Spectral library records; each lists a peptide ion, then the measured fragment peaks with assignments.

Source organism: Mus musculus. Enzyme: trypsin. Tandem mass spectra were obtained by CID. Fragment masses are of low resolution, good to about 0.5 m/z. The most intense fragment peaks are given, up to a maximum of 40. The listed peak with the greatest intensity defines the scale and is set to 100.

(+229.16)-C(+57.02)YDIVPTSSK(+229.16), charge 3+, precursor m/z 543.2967
356.8 : 4
365.7 : 12 <y5-H2O++>
366.5 : 4
374.8 : 100 <y5++>
376.2 : 9 <y1>
377.1 : 2 <y1 isotope>
440.7 : 16 <b5++>
441.3 : 7
463.2 : 5 <y2>
489.3 : 2
500.8 : 2
508.3 : 3
512.1 : 2
513.1 : 2
514.3 : 3
515.2 : 2
517.2 : 18
518.8 : 2
522.0 : 6
525.1 : 2 <a2>
526.0 : 5
531.6 : 28
533.0 : 2
534.6 : 6
537.4 : 81 <precursor-H2O+++>
538.4 : 4
550.2 : 3 <y3>
571.3 : 2
572.2 : 2
574.1 : 5
574.8 : 6
583.4 : 3
617.9 : 10 <b9-H2O++>
627.1 : 4
748.2 : 11 <y5>
749.3 : 4 <y5 isotope>
781.2 : 4 <b4>
880.3 : 33 <b5>
881.3 : 16 <b5 isotope>
882.4 : 5
Confidence: 98%

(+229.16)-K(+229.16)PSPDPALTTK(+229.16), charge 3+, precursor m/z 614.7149
230.2 : 1
376.2 : 2 <y1>
386.2 : 1
430.2 : 2
463.1 : 1
477.2 : 2 <y2>
488.1 : 1
491.6 : 4
492.3 : 100 <b5++>
493.4 : 2
562.0 : 1
576.3 : 4 <b7++>
578.2 : 5 <y3>
579.4 : 1 <y3 isotope>
582.2 : 1
587.4 : 3 <b1>
601.1 : 2
602.2 : 1
605.6 : 4
608.7 : 4 <precursor-H2O+++>
621.2 : 1
626.1 : 1
628.2 : 1
632.7 : 5 <b8++>
683.4 : 3 <b9++>
691.3 : 2 <y4>
740.2 : 1
842.3 : 2
843.1 : 2
844.2 : 2
858.5 : 3
859.5 : 43 <y6>
869.2 : 2
870.2 : 1
983.3 : 1
1069.1 : 1
1070.3 : 3
1071.3 : 3
1072.2 : 2
1073.3 : 2
Confidence: 99%

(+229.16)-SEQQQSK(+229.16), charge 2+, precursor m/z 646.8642
230.4 : 10
289.4 : 3 <a1>
317.3 : 7 <b1>
376.4 : 11 <y1>
418.4 : 5 <a2>
446.3 : 27 <b2>
463.3 : 20 <y2>
464.1 : 3
567.8 : 3
569.2 : 10
574.3 : 15 <b3>
591.4 : 17 <y3>
594.5 : 18
611.1 : 3
615.2 : 71
616.3 : 3
623.3 : 3
624.9 : 4
629.1 : 9
631.8 : 7
638.2 : 100 <precursor-H2O++>
702.3 : 17 <b4>
719.3 : 14
802.5 : 4 <a5>
829.3 : 3
830.5 : 24 <b5>
847.5 : 30 <y5>
917.5 : 11 <b6>
935.5 : 11
958.6 : 3 <y6-H2O>
976.5 : 9 <y6>
1063.5 : 17
1118.5 : 4
1119.5 : 3
1120.5 : 3
1134.6 : 24
1135.6 : 24
1136.5 : 10
1137.5 : 41
1138.6 : 23
Confidence: 99%

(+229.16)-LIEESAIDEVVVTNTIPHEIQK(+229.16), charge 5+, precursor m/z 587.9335
376.2 : 5 <y1>
392.3 : 3
401.4 : 4
427.9 : 17
436.9 : 13 <b6++>
470.7 : 7
490.9 : 41 <y6++>
493.3 : 14 <b7++>
503.8 : 8
512.5 : 5
522.5 : 3
528.5 : 4
531.2 : 100
536.8 : 5
547.1 : 4
551.9 : 4
552.9 : 4
569.9 : 7
573.8 : 7
579.0 : 14
580.8 : 28
597.9 : 5 <y8++>
606.3 : 3
645.2 : 17
651.2 : 14 <y15+++>
652.8 : 20
655.2 : 9 <y9++>
665.0 : 6
682.9 : 17 <y16-H2O+++>
688.7 : 24 <y16+++>
705.3 : 8
706.5 : 5
714.4 : 10 <b4 or b11++>
741.4 : 3
755.1 : 4
764.1 : 5 <b12++>
814.5 : 3 <b13++>
872.6 : 7 <b6>
1061.2 : 15
1062.4 : 10
Confidence: 99%

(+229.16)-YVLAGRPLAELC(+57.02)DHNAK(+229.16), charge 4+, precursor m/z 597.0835
349.7 : 21 <y4++>
376.1 : 15 <y1>
445.3 : 26 <b6++>
447.2 : 22 <y2>
543.3 : 7 <y3-H2O>
544.1 : 8
558.7 : 7
561.5 : 43 <y3>
567.2 : 7
570.5 : 22
575.7 : 44
579.1 : 7
580.0 : 13
581.5 : 11
584.4 : 7
586.1 : 8 <b9++>
587.6 : 14
588.5 : 13
591.0 : 12
592.6 : 100 <precursor-H2O++++>
599.8 : 8
609.0 : 18
614.7 : 9
631.8 : 9
638.1 : 6
640.9 : 6
647.0 : 50 <b15+++>
650.3 : 25 <b10++>
670.7 : 15 <b16+++>
706.9 : 8 <b11++>
707.7 : 7
738.0 : 7
743.3 : 19
744.1 : 10
748.6 : 18
749.2 : 16 <y11++>
787.0 : 11 <b12++>
801.9 : 7
844.4 : 68 <b13++>
912.8 : 8 <b14++>
Confidence: 99%